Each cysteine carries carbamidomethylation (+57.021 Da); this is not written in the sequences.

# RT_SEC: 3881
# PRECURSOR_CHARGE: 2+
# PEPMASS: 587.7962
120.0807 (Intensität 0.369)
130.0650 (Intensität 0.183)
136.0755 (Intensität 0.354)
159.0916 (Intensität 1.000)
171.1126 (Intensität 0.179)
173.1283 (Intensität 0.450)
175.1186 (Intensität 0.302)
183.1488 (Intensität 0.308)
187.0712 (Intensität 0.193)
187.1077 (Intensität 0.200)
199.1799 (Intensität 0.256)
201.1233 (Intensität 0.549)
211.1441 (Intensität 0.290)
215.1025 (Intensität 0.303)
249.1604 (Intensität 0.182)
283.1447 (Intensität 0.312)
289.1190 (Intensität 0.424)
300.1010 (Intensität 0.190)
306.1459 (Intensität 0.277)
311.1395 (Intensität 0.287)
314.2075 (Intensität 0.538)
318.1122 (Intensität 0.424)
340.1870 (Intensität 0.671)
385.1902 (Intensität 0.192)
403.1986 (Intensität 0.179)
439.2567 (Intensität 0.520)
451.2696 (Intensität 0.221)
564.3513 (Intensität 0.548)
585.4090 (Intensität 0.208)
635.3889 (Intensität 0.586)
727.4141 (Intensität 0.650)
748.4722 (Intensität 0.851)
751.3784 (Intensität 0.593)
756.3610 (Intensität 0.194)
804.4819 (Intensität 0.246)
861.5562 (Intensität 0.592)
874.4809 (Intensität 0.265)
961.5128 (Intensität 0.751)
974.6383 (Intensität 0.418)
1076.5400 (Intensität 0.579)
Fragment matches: imm W 159.0916; b2 187.0712; b3-H2O 300.1010; y2 306.1459; b3 318.1122
Best match: EGMIPLEVWT (confidence 0.90)
PTMs: none | Elemental formula: C54H83N11O16S | Error: +3.3 ppm | Bonds covered: 3 of 9 | Protein match: Phospholipase D2 (PLD2, O14939) | Residues: 924-933 | Precursor neutral mass: 1173.578 Da | Order not shown by the fragments: E1-G2, I4-V8, W9-T10

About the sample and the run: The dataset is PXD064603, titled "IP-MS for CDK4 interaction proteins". Source species: Homo sapiens. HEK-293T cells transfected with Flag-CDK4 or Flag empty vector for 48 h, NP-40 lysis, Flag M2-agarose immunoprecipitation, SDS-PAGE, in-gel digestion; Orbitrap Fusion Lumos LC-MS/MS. The sample: strain: HEK-293T; material: cells; genotype: Flag empty vector; treatment: anti-Flag immunoprecipitation; time: 48 h after transfection; extract: Flag M2-agarose pull-down, SDS-PAGE. Digest: trypsin. Mass spectrometer: Orbitrap Fusion Lumos. Fragmentation method: HCD.